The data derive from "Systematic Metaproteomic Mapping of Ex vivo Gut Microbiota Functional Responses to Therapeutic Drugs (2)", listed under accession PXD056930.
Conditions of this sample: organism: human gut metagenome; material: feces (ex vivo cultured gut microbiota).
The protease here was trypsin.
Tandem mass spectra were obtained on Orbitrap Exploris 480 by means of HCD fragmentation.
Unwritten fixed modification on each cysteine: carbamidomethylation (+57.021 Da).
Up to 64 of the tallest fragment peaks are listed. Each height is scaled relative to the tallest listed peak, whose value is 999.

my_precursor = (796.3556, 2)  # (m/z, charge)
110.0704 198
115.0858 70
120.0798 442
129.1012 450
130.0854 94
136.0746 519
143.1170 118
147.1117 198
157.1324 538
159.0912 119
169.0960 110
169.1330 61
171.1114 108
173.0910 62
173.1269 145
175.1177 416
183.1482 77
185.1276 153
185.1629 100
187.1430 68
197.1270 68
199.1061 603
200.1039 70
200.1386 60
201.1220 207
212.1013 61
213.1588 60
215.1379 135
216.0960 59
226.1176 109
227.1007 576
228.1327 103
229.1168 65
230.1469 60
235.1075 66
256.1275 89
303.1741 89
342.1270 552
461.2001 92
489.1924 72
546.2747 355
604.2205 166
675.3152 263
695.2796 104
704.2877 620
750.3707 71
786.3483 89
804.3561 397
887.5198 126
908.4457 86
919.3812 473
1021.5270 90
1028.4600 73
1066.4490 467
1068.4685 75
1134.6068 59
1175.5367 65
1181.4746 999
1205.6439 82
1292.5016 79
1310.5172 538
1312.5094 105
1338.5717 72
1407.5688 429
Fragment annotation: 175.12 y1 +R, 303.17 y2 +Q, 546.27 y4 +GW, 675.32 y5 +E, 804.36 y6 +E, 919.38 y7 +D, 1066.45 y8 +F, 1181.47 y9 +D, 1310.52 y10 +E, 1407.57 y11 +P, 704.29 y11++, 185.13 b2 +AL, 786.35 y6-H2O, 1292.50 y10-H2O, 695.28 y11-H2O++, 157.13 a2, 199.11 PE-CO internal, 227.10 PE internal, 342.13 PED internal, 489.19 PEDF internal, 604.22 PEDFD internal, 120.08 imm(F), 159.09 imm(W)
Suggested sequence: ALPEDFDEEGWQR
Posterior probability: 99%
Could also be: n/a
Share of listed intensity explained: 65%
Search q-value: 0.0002
Measured neutral mass: 1590.697 Da
Stretches of unproven order: A1-L2, G10-W11